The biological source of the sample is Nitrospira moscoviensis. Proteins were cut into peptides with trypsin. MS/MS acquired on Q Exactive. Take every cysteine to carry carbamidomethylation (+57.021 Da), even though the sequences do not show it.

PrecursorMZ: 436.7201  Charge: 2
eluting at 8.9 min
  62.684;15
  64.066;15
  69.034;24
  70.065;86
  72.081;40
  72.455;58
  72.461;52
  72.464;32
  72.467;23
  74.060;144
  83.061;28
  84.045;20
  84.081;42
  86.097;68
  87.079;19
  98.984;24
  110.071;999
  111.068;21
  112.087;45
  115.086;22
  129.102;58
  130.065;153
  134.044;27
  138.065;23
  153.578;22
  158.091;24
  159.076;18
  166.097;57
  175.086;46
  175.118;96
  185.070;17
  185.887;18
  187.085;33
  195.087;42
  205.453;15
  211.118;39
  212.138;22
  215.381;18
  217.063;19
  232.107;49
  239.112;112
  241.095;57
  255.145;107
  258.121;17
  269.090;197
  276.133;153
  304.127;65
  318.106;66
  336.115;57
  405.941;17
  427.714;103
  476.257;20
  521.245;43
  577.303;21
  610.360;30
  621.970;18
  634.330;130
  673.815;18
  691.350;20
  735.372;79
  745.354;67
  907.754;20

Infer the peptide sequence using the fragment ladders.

The precursor has m/z 436.7201 and charge 2+, which gives a neutral mass of 871.426 Da.

The y-ion series, read from the C-terminus, with a start of 19.018 (water plus a proton):
y1 175.118: +156.100 = R
y 476.257: +301.139 = a gap, left open
y 577.303: +101.046 = T
y 634.330: +57.027 = G
y 735.372: +101.042 = T
Last y -> MH+ (whole peptide): 137.06 = H

Partial sequence: HTGT[gap 301.139]R.

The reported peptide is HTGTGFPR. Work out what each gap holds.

GFP accounts for the 301.139 gap (calc. 301.143).
Calculated mass 871.430 Da; observed 871.426 Da.

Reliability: 0.99
Annotated peaks: imm. P 70.065, imm. T 74.060, imm. H 110.071, imm. R-NH3 112.087, y1-NH3 158.091, int TG 159.076, y1 175.118, a2 211.118, b2 239.112, y2-NH3 255.145, prec-H2O(2+) 427.714, y4 476.257, y5 577.303, y6 634.330, y7 735.372